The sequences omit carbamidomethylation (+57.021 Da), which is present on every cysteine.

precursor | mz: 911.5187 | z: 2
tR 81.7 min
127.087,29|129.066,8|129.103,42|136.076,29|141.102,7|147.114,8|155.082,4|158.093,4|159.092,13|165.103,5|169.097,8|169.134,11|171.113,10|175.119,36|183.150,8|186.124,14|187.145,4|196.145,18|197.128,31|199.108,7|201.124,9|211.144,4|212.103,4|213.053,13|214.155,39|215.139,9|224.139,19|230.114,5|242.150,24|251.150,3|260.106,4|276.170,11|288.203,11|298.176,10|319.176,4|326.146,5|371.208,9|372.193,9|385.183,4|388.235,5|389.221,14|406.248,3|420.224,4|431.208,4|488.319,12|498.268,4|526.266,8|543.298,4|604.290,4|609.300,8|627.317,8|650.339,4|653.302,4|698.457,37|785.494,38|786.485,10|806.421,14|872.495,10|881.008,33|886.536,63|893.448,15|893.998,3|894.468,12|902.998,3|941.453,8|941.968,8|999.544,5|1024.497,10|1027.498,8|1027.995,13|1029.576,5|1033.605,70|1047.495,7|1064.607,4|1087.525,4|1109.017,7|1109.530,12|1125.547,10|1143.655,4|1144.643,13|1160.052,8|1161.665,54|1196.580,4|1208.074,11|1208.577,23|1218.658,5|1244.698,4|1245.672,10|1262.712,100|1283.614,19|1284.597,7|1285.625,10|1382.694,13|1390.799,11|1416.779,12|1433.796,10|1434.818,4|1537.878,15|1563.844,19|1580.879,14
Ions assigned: y1-NH3 = 158.093 | y1 = 175.119 | PL-CO internal = 183.150 | LS internal = 201.124 | PL internal = 211.144 | TQ-H2O internal = 212.103 | a2 = 214.155 | b2-H2O = 224.139 | TQ internal = 230.114 | b2 = 242.150 | y2 = 288.203 | SPL internal = 298.176 | FK(+43.01) internal = 319.176 | b3-H2O = 371.208 | b3-NH3 = 372.193 | b3 = 389.221 | FK(+43.01)T internal = 420.224 | y4 = 488.319 | b4-NH3 = 543.298 | y6 = 698.457 | y7 = 785.494 | y8 = 886.536 | prec-NH3 2+ = 902.998 | y9 = 1033.605 | y10-H2O = 1143.655 | y10-NH3 = 1144.643 | y10 = 1161.665 | y11-H2O = 1244.698 | y11 = 1262.712 | y12-NH3 = 1416.779 | y13-NH3 = 1563.844 | y13 = 1580.879
Proposed sequence: QIFK(+43.01)TQFTSPLSLIR (confidence 90%)
Elemental formula: C84H136N22O23
Intensity explained: 49%
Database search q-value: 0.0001
Species: Dreissena polymorpha
Measured neutral mass: 1821.023 Da
Order taken from the database: Q1-I2, P10-L11, S12-L13

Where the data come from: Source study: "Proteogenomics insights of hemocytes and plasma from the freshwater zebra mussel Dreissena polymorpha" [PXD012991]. Material from Dreissena polymorpha was analysed. Proteins were subjected to digestion with trypsin. The experiment used Q Exactive as its mass spectrometer.